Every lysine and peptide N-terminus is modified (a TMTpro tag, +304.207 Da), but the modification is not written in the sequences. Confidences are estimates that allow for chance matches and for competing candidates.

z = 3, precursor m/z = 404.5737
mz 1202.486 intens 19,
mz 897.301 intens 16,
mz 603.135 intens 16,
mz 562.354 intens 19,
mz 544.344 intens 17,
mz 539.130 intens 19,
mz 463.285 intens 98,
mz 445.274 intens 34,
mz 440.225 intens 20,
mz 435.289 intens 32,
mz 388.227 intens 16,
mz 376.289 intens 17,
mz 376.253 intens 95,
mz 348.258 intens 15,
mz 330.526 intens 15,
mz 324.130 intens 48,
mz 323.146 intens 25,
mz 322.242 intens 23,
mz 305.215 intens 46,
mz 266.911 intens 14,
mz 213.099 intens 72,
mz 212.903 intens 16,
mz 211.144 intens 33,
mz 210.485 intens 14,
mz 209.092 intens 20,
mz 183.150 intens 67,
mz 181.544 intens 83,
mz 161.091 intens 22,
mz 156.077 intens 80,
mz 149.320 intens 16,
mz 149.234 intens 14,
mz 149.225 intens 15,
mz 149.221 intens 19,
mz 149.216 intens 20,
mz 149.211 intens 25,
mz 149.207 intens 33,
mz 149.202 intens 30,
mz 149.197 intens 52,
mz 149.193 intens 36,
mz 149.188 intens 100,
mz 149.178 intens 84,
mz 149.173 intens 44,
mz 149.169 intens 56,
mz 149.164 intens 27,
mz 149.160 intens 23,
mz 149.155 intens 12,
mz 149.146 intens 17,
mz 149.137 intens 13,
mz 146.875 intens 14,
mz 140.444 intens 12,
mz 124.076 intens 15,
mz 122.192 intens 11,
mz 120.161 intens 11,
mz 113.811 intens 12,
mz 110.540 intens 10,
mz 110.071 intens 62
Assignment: ASVPLVQGH
Est. probability: 0.99
Formula: C48[13C]7H91N13[15N]2O15
Calculated mass: 1210.6995 Da
Precursor mass error: -0.2 ppm
Matched intensity: 37%
Organism: Mus musculus
Measured neutral mass: 1210.699 Da
Peak labels:
mz 1202.486 intens 19 "n/a",
mz 897.301 intens 16 "n/a",
mz 603.135 intens 16 "n/a",
mz 562.354 intens 19 "b3",
mz 544.344 intens 17 "b3-H2O",
mz 539.130 intens 19 "n/a",
mz 463.285 intens 98 "b2",
mz 445.274 intens 34 "b2-H2O",
mz 440.225 intens 20 "y4",
mz 435.289 intens 32 "a2",
mz 388.227 intens 16 "n/a",
mz 376.289 intens 17 "n/a",
mz 376.253 intens 95 "b1",
mz 348.258 intens 15 "a1",
mz 330.526 intens 15 "n/a",
mz 324.130 intens 48 "y3-NH3",
mz 323.146 intens 25 "y3-H2O",
mz 322.242 intens 23 "n/a",
mz 305.215 intens 46 "tag ion",
mz 266.911 intens 14 "n/a",
mz 213.099 intens 72 "y2",
mz 212.903 intens 16 "n/a",
mz 211.144 intens 33 "n/a",
mz 210.485 intens 14 "n/a",
mz 209.092 intens 20 "n/a",
mz 183.150 intens 67 "n/a",
mz 181.544 intens 83 "n/a",
mz 161.091 intens 22 "n/a",
mz 156.077 intens 80 "y1",
mz 149.320 intens 16 "n/a",
mz 149.234 intens 14 "n/a",
mz 149.225 intens 15 "n/a",
mz 149.221 intens 19 "n/a",
mz 149.216 intens 20 "n/a",
mz 149.211 intens 25 "n/a",
mz 149.207 intens 33 "n/a",
mz 149.202 intens 30 "n/a",
mz 149.197 intens 52 "n/a",
mz 149.193 intens 36 "n/a",
mz 149.188 intens 100 "n/a",
mz 149.178 intens 84 "n/a",
mz 149.173 intens 44 "n/a",
mz 149.169 intens 56 "n/a",
mz 149.164 intens 27 "n/a",
mz 149.160 intens 23 "n/a",
mz 149.155 intens 12 "n/a",
mz 149.146 intens 17 "n/a",
mz 149.137 intens 13 "n/a",
mz 146.875 intens 14 "n/a",
mz 140.444 intens 12 "n/a",
mz 124.076 intens 15 "n/a",
mz 122.192 intens 11 "n/a",
mz 120.161 intens 11 "n/a",
mz 113.811 intens 12 "n/a",
mz 110.540 intens 10 "n/a",
mz 110.071 intens 62 "imm(H)"

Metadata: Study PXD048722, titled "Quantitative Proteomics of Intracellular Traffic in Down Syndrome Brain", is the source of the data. The specimen is from Mus musculus. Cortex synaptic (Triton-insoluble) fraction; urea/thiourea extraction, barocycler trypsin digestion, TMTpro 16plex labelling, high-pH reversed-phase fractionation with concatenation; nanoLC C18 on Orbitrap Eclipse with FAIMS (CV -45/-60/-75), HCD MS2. Conditions of this sample: strain: Ts65Dn x B6C3F1 offspring; material: cerebral cortex synaptic fraction; extract: Triton-insoluble synaptic fraction. Cleaved with trypsin.